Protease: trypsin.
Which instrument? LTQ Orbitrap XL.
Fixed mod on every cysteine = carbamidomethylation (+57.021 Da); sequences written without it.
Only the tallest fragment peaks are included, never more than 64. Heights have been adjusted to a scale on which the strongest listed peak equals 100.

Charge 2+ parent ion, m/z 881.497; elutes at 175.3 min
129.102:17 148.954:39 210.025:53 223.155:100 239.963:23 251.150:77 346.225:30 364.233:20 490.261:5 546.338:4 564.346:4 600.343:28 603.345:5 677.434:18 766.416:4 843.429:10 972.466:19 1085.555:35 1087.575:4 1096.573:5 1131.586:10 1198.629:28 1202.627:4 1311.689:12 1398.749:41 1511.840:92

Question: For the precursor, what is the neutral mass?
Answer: From (m/z − 1.00728) × 2 we get 1760.979 Da.

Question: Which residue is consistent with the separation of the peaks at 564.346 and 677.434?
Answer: That is a gap of 113.088, so it matches leucine or isoleucine (L/I) (residue mass 113.084).

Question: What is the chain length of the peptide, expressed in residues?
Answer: Length: 16 residues.

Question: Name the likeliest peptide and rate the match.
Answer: HIISLLLENEPGALSR
Reliability: 90%

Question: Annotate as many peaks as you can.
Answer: 223.155 a2; 251.150 b2; 346.225 b3-H2O; 364.233 b3; 546.338 b5-H2O; 564.346 b5; 600.343 y6; 677.434 b6; 843.429 y8; 972.466 y9; 1085.555 y10; 1198.629 y11; 1398.749 y13; 1511.840 y14

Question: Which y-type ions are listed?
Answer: y6, y8, y9, y10, y11, y13 and y14.

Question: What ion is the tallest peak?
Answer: m/z 223.155 corresponds to a2, i.e. the first 2 residues (HI), charge 1+, minus CO.

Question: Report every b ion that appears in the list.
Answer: b2, b3, b5 and b6.

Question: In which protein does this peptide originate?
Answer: Acetolactate synthase small subunit (ilvH, Q88DY9), residues 3 to 18.